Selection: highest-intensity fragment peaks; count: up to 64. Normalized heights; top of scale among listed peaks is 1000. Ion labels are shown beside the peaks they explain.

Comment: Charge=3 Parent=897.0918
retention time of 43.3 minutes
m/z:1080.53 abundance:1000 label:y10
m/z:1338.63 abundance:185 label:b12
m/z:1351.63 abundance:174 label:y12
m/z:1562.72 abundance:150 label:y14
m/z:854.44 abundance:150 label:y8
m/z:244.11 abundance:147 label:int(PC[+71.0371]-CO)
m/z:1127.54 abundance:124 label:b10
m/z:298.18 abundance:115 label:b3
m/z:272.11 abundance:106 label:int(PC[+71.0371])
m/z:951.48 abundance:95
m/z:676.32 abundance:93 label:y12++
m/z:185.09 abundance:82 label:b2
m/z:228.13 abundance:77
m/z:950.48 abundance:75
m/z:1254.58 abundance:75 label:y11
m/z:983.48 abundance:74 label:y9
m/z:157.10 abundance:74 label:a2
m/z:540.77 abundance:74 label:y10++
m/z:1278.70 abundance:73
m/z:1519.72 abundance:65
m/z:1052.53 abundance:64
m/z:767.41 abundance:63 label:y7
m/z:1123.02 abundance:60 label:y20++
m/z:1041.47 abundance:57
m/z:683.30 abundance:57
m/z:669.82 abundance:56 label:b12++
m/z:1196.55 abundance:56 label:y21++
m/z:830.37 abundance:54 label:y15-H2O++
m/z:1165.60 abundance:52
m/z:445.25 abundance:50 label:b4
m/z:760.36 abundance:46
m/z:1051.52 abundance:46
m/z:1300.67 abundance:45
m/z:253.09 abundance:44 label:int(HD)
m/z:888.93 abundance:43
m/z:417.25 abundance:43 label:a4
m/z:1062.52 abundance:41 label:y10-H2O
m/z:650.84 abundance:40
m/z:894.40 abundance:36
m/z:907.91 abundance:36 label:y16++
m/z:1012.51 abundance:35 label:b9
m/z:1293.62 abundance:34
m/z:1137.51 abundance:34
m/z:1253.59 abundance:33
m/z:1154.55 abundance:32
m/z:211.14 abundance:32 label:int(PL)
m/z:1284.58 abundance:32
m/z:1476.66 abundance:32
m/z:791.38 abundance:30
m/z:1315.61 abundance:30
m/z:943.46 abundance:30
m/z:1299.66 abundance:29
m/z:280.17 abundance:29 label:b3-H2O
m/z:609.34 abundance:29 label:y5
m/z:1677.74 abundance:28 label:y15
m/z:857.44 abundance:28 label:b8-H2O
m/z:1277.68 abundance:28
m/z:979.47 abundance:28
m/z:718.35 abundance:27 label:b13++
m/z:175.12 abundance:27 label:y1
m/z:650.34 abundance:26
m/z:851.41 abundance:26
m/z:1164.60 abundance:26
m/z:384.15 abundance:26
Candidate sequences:
* SPLFSETIHDPNPC[+71.0371]PESSASFLSR (90%)
Mods: propionamide on C14
Formula: C117H177N31O40S
Calculated mass: 2688.2490 Da
Precursor mass error: +1.7 ppm
Bond coverage: 14 of 23
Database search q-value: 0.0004
Taxon: Homo sapiens
Stretches of unproven order: S1-P2, S5-I8, P11-N12, S18-A19, S20-S23

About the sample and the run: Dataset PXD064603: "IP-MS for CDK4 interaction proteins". Sample: Homo sapiens. Conditions of this sample: strain: HEK-293T; material: cells; genotype: Flag empty vector; treatment: anti-Flag immunoprecipitation; time: 48 h after transfection; extract: Flag M2-agarose pull-down, SDS-PAGE. Proteins were cut into peptides with trypsin. Mass spectrometer Orbitrap Fusion Lumos, fragmentation HCD.